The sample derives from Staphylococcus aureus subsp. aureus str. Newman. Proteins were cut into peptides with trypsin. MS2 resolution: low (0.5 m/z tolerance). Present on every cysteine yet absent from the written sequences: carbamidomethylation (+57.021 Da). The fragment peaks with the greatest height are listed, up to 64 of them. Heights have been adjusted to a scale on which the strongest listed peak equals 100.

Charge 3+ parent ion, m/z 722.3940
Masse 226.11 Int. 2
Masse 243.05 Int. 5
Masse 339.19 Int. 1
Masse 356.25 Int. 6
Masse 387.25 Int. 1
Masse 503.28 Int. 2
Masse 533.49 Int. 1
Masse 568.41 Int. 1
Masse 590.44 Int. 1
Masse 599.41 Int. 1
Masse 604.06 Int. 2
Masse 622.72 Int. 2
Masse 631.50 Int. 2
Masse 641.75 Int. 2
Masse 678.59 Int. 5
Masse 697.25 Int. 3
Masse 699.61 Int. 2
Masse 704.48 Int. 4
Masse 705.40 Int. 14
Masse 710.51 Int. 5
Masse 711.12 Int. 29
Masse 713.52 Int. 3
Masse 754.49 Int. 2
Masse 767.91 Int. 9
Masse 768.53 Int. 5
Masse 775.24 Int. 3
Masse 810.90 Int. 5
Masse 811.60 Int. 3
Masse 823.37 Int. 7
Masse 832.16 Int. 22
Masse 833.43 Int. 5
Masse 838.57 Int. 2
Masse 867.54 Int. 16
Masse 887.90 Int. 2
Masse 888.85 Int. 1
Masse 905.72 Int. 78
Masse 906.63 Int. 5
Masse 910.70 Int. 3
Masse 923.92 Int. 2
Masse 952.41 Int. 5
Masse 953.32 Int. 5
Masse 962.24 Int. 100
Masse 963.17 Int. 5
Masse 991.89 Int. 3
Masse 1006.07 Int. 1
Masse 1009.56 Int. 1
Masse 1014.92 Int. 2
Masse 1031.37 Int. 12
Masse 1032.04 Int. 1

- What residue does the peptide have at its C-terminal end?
  Residue: lysine (K).

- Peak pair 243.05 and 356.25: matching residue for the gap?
  They sit 113.20 apart, and that matches leucine or isoleucine (L/I) (residue mass 113.08).

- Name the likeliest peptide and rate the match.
  NQLFQNQLLQAIADK(+8.01)YNK(+8.01)
Estimated probability: 0.99

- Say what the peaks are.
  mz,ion
867.54,y(7)
711.12,y(12) 2+
767.91,y(13) 2+
832.16,y(14) 2+
905.72,y(15) 2+
962.24,y(16) 2+
243.05,b(2)
356.25,b(3)